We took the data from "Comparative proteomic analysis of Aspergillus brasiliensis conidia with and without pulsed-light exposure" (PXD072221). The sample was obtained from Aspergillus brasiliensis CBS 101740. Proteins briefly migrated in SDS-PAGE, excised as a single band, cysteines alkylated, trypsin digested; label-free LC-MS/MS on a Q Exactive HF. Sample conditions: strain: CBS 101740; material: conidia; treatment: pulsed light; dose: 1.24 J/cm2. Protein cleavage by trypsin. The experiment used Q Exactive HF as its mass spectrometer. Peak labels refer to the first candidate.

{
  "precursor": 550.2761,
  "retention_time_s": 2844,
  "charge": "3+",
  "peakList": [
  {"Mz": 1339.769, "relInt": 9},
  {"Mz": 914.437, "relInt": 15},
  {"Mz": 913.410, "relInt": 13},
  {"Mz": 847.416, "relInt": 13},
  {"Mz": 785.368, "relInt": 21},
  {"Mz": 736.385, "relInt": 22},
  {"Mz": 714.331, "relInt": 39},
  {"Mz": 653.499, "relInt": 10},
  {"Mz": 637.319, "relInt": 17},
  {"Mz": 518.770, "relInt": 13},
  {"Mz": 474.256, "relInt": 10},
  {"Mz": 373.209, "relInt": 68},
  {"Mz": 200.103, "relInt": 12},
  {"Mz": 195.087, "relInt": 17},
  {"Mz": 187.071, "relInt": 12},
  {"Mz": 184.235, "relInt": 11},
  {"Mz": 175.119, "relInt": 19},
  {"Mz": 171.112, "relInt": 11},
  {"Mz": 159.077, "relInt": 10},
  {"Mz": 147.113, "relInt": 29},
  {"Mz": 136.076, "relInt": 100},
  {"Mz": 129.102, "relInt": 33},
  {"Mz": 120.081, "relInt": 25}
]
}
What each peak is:
  147.113 y1
  373.209 y3
  474.256 y4
  637.319 y5
  736.385 y6
  195.087 b2
  714.331 b6
  785.368 b7
  129.102 y1-H2O
  847.416 y7-NH3
  171.112 internal GI
  200.103 internal AQ
  136.076 immonium Y
Putative peptide: HGIWGYAQVYTPEK, very high
Mods: none
Precursor error: +1.2 ppm
Share of listed intensity explained: 74%
Cleavages seen: 8 of 13
Protein match: EthD domain-containing protein (ASPBRDRAFT_164061, A0A1L9U3Z6)
Protein positions: 46-59